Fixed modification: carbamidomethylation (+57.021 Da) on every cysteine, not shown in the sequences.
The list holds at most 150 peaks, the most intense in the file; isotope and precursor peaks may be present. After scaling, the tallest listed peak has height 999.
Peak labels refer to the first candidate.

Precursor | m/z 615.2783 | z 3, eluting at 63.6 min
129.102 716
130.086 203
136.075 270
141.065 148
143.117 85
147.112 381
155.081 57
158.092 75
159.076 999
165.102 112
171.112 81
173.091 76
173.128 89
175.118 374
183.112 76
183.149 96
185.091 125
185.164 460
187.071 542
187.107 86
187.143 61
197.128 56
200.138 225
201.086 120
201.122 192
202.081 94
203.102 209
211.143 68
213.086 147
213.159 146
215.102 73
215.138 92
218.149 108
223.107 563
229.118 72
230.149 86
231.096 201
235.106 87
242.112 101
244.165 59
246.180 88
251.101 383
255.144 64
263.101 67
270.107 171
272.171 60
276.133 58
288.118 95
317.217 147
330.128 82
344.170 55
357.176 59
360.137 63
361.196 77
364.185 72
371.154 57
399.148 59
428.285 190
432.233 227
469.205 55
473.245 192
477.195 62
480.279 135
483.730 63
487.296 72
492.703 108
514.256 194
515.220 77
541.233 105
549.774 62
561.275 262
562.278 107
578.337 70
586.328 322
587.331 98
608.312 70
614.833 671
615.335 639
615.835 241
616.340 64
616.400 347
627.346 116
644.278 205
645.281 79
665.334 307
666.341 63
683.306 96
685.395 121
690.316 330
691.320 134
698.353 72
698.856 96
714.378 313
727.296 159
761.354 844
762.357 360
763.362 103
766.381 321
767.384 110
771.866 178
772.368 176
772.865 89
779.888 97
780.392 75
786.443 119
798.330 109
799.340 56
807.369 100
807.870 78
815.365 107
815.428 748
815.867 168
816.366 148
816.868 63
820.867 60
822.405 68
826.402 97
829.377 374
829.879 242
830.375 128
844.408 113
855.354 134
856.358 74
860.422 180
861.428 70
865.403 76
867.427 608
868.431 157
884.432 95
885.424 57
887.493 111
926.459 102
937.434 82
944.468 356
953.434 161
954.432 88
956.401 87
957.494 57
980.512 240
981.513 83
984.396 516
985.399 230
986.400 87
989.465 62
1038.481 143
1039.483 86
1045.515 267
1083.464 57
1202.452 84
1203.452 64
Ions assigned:
mz,ion
158.09,y1-NH3
159.08,a2
175.12,y1
187.07,b2
330.13,internal AEE
344.17,y2-NH3
357.18,internal QEV
361.20,y2
432.23,y3
492.70,b9 2+
515.22,b5
561.28,y4
562.28,y4 M+1
690.32,y5
691.32,y5 M+1
727.30,b7
761.35,y6
762.36,y6 M+1
763.36,y6 M+2
771.87,y13 2+
772.37,y13 2+ M+1
772.87,y13 2+ M+2
820.87,y14-NH3 2+
829.38,y14 2+
829.88,y14 2+ M+1
830.38,y14 2+ M+2
855.35,b8
856.36,b8 M+1
860.42,y7
861.43,y7 M+1
956.40,a9
984.40,b9
985.40,b9 M+1
986.40,b9 M+2
989.47,y8
1083.46,b10
Best match: DADGRPDQEVAEEAWR [99%]
Molecular formula: C76H114N24O30 | Calculated monoisotopic mass: 1842.8133 Da | Precursor mass error: -0.1 ppm | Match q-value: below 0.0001 | Order not shown by the fragments: D1-A2, G4-R5, P6-D7

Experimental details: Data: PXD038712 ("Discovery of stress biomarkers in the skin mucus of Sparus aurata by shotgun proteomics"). This sample is of Sparus aurata origin. enzyme=trypsin. Source instrument: Q Exactive.